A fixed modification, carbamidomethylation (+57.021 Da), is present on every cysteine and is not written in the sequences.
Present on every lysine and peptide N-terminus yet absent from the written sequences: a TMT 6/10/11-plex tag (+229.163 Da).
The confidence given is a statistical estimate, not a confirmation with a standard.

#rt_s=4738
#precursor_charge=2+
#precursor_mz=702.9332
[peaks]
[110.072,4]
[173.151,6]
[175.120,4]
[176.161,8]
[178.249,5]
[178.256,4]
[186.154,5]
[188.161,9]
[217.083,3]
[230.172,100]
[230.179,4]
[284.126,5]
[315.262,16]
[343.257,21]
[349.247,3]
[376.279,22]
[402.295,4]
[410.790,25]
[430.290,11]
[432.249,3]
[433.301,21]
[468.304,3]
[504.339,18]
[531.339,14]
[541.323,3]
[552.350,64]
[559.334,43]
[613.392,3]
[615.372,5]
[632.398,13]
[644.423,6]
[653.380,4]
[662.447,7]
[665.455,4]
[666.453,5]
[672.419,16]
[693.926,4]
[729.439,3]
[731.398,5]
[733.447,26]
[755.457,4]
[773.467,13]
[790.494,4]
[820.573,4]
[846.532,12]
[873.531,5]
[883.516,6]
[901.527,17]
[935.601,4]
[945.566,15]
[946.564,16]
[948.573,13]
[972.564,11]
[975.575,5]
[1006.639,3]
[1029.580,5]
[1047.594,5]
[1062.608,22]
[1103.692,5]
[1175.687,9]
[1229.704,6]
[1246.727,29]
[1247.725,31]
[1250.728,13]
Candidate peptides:
1. LSEITQAGK 99%
Modifications: only the fixed ones | Elemental formula: C56[13C]8H111N13[15N]2O19 | Monoisotopic mass: 1403.8390 Da | Bond coverage: 8 of 8 | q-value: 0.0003 | Protein match: UvrB/UvrC protein (Dhaf_0387, B8G1T1) | Location: 77-85 | Organism: Desulfitobacterium hafniense | Measured neutral mass: 1403.852 Da
Peak annotations:
217.083: SE internal
230.172: cleaved tag
315.262: a1
343.257: b1
376.279: y1
402.295: a2
430.290: b2
433.301: y2
504.339: y3
531.339: a3
541.323: b3-H2O
559.334: b3
615.372: y4-NH3
632.398: y4
644.423: a4
672.419: b4
693.926: precursor-H2O++
733.447: y5
755.457: b5-H2O
773.467: b5
846.532: y6
873.531: a6
883.516: b6-H2O
901.527: b6
972.564: b7
975.575: y7
1029.580: b8
1062.608: y8

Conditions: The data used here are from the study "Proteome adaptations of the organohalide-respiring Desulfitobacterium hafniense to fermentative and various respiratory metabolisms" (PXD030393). The analysed material came from Desulfitobacterium hafniense DCB-2. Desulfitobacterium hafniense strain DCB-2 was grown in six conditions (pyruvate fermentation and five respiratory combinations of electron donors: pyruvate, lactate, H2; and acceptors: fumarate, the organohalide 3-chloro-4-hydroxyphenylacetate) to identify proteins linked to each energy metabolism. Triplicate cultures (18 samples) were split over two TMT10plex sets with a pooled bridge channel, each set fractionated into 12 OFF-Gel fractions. The enzyme used for digestion was trypsin. Fragment spectra were generated by HCD and measured on Orbitrap Fusion Lumos.